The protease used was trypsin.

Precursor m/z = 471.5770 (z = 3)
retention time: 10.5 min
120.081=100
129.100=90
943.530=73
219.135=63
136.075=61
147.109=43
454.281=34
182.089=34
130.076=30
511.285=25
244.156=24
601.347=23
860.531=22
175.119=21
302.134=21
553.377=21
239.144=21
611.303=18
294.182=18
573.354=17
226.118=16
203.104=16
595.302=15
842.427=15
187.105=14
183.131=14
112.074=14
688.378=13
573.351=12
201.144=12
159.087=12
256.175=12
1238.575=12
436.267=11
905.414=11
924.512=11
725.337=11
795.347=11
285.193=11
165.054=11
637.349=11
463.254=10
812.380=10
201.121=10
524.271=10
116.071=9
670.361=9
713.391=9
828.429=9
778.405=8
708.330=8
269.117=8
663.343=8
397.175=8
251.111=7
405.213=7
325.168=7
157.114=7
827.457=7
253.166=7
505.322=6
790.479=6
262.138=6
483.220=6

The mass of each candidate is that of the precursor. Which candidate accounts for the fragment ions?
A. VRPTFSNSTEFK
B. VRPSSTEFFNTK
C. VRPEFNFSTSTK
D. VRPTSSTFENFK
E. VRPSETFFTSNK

Candidate A.

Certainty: 99%
Assignments:
294.182 y2
524.271 y4
611.303 y5
812.380 y7
256.175 b2
454.281 b4
601.347 b5
688.378 b6
405.213 y3-H2O
795.347 y7-NH3
120.081 b2-NH3 2+
436.267 b4-H2O
670.361 b6-H2O
573.351 a5